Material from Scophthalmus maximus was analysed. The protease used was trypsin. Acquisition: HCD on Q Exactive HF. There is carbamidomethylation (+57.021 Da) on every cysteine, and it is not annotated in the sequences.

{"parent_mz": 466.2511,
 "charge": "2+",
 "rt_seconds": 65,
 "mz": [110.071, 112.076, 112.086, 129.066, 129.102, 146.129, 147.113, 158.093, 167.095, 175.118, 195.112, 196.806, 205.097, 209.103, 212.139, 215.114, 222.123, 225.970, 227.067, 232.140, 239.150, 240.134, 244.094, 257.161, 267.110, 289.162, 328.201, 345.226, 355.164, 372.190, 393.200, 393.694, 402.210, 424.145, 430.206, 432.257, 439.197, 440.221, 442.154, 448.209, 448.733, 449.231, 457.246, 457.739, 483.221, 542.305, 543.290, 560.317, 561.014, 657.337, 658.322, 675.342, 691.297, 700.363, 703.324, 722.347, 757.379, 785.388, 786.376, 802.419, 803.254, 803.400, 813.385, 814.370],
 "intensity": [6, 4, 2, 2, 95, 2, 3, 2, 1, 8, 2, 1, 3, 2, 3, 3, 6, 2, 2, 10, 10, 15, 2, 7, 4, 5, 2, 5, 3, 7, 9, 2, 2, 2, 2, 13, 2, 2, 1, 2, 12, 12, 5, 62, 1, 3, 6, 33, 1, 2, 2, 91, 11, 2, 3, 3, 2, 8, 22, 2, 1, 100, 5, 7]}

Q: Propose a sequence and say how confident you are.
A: KQDQSLGR (very strong)

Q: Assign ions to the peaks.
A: immonium R-NH3 = 112.086; y1-NH3 = 158.093; y1 = 175.118; y2-NH3 = 215.114; y2 = 232.140; b2-H2O = 239.150; b2-NH3 = 240.134; int QD = 244.094; b2 = 257.161; y3-NH3 = 328.201; y3 = 345.226; b3-NH3 = 355.164; b3 = 372.190; y7-H2O++ = 393.200; y7-NH3++ = 393.694; y7++ = 402.210; y4 = 432.257; precursor-H2O++ = 457.246; precursor-NH3++ = 457.739; b4-NH3 = 483.221; y5-H2O = 542.305; y5-NH3 = 543.290; y5 = 560.317; y6-H2O = 657.337; y6-NH3 = 658.322; y6 = 675.342; b6 = 700.363; b7 = 757.379; y7-H2O = 785.388; y7-NH3 = 786.376; y7 = 803.400

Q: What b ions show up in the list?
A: b2, b3, b6 and b7.